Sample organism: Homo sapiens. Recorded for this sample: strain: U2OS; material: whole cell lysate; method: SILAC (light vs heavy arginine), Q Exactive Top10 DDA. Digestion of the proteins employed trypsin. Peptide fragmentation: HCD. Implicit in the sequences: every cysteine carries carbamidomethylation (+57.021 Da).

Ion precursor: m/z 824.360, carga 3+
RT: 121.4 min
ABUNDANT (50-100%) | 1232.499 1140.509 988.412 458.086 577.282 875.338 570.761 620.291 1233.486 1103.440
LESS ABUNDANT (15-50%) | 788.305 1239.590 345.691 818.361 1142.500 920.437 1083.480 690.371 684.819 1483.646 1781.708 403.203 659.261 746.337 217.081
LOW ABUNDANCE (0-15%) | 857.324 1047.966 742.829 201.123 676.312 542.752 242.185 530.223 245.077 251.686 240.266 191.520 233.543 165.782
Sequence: REDEEESLN[+0.9840]EVGYDDIGGCRK - 0.99
Modified residues: deamidation on N9
Elemental formula: C99H155N29O43S
Cleavages seen: 13 of 20
Protein: Transitional endoplasmic reticulum ATPase (VCP, P55072)
Location: 191-211
Protein's organism: Homo sapiens
Stretches of unproven order: R1-E4, G17-K21
Annotated peaks: int SL (201.123), int ES (217.081), int ED (245.077), y6^2 (345.691), y7^2 (403.203), b4 (530.223), y10^2 (570.761), y5 (577.282), y11^2 (620.291), b5 (659.261), y12-17^2 (676.312), y12^2 (684.819), y6 (690.371), b6 (788.305), p-18^3 (818.361), b7-18 (857.324), b7 (875.338), y8 (920.437), b8 (988.412), y9 (1083.480), b9 (1103.440), y10 (1140.509), b10 (1232.499), y11 (1239.590), y13 (1483.646), b15 (1781.708)